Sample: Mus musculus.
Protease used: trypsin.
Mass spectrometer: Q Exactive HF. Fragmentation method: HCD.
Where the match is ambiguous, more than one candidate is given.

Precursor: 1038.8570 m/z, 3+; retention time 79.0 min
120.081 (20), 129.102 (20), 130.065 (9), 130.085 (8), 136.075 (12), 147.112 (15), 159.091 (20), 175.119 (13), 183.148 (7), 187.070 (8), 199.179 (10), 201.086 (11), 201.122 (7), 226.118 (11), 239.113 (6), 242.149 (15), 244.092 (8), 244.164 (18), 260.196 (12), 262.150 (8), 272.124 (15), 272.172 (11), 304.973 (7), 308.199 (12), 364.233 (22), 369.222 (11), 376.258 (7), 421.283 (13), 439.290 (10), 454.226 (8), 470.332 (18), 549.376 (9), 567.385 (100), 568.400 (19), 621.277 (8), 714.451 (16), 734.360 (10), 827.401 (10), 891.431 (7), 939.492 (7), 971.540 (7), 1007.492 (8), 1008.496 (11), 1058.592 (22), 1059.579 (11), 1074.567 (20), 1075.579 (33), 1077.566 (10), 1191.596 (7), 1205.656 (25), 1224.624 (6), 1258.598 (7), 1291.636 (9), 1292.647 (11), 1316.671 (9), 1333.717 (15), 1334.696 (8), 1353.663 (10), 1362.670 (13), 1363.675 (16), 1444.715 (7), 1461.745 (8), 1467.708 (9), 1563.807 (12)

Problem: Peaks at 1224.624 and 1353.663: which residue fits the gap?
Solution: The gap amounts to 129.039; the matching residue is glutamate (E) at residue mass 129.043.

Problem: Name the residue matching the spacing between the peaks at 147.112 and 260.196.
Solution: For a gap of 113.084, the match is leucine or isoleucine (L/I), with residue mass 113.084.

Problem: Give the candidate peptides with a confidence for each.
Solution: {"ILHGFKDQVGEENWQQFSEQFPPLLK": "99%"}

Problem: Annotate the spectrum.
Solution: 120.081 is immonium F, 129.102 is y1-H2O, 130.085 is y1-NH3, 147.112 is y1, 159.091 is immonium W, 187.070 is internal GE, 199.179 is a2, 244.092 is internal DQ, 260.196 is y2, 364.233 is b3, 470.332 is y4, 567.385 is y5, 714.451 is y6, 734.360 is b13^2, 827.401 is b14^2, 891.431 is b15^2, 939.492 is b8, 971.540 is y8, 1058.592 is y9, 1077.566 is b10-H2O, 1205.656 is y10, 1224.624 is b11, 1316.671 is y11-NH3, 1333.717 is y11, 1353.663 is b12, 1362.670 is b23-H2O^2, 1444.715 is y24^2, 1461.745 is y12, 1467.708 is b13

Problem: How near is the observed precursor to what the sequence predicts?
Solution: m/z calculated: 1038.8610. Resulting error: -3.8 ppm.